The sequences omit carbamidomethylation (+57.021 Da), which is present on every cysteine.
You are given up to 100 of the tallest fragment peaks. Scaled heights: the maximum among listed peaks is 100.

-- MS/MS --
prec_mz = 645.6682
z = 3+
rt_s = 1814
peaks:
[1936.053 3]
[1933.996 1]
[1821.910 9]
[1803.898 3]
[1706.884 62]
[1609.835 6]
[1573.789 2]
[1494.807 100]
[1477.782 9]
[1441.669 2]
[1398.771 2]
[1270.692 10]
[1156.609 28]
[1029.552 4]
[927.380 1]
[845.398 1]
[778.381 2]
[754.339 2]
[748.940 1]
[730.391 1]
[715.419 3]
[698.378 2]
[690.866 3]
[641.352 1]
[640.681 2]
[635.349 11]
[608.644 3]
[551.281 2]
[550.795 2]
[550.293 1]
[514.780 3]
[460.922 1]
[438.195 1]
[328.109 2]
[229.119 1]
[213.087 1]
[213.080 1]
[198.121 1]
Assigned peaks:
715.419	y6
514.780	y9^2
550.293	y10^2
1156.609	y11
635.349	y12^2
1494.807	y14
1609.835	y15
1706.884	y16
1821.910	y17
229.119	b2
690.866	y13-NH3^2
1477.782	y14-NH3
1803.898	y17-H2O
213.087	int DP
551.281	int PDPQL
550.795	y10^2 13C
Candidate sequences:
#1 IDPDPQLGAPTDEAAIRR | 0.99
Mods: none
Precursor error: -1.5 ppm
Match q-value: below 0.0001
Source protein: Metal-dependent hydrolase (CCNA_02012, A0A0H3C8R5)
Protein positions: 171-188

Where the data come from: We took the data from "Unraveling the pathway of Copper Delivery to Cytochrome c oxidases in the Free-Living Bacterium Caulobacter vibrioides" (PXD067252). Taxonomy: Caulobacter vibrioides NA1000. Experimental condition: strain: NA1000; material: whole cells. Enzymatic digestion was performed using trypsin. Spectra were acquired on timsTOF Pro.